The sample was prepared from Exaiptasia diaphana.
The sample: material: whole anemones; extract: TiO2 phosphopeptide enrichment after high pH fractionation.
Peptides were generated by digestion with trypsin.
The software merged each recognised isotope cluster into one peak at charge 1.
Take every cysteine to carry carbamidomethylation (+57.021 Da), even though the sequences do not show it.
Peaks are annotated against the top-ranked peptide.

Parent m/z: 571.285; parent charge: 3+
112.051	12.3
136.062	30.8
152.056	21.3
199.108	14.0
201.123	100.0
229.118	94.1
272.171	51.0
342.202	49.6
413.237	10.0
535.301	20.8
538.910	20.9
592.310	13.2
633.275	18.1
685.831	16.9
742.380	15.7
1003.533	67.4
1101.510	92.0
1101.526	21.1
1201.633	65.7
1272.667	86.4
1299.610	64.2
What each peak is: 272.17: y2, 633.28: y5, 1101.51: y9, 1299.61: y11, 685.83: y12²⁺, 229.12: b2, 342.20: b3, 413.24: b4, 535.30: y5-H3PO4, 1003.53: y9-H3PO4, 1201.63: y11-H3PO4, 1272.67: y12-H3PO4, 201.12: a2, 199.11: internal PT
First choice: DLLAPTPENKPPS(ph)PR
Estimated confidence: good, 90%
Chemical formula: C72H119N20O26P | Intensity explained: 85% | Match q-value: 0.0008